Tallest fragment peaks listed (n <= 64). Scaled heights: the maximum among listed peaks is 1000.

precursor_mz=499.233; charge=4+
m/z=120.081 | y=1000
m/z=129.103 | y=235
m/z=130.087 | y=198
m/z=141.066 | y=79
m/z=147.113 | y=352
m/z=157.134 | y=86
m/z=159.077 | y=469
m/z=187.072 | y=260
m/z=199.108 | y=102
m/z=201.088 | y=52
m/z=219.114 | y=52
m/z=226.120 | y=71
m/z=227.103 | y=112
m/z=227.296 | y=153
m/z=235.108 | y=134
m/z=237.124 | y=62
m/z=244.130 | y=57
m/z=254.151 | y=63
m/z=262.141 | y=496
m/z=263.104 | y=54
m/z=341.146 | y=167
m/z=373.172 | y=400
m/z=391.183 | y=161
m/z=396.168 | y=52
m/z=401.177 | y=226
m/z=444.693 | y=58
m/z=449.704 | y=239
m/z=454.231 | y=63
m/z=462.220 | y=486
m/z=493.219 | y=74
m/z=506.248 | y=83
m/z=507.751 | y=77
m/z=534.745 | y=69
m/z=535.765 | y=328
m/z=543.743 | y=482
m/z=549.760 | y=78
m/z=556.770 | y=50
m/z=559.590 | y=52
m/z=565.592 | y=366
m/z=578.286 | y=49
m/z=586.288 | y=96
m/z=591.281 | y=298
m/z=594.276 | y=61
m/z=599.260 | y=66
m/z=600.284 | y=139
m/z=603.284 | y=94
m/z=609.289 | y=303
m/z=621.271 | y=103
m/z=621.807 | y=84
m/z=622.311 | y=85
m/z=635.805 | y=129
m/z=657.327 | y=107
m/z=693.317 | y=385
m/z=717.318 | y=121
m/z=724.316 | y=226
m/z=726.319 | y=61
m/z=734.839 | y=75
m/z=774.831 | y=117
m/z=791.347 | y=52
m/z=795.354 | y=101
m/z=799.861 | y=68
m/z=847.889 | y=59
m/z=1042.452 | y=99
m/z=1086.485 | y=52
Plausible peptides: unidentified
Neutral mass: 1992.903 Da

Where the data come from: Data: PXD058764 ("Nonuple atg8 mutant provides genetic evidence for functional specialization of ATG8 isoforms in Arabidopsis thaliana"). The material is from Arabidopsis thaliana. Sample details: strain: Col-0; material: seedlings, 7-day-old; extract: streptavidin pull-down of biotinylated proteins, on-bead trypsin digest. Protease used: trypsin. The measurements used Orbitrap Exploris 480 as the mass spectrometer and HCD for fragmentation.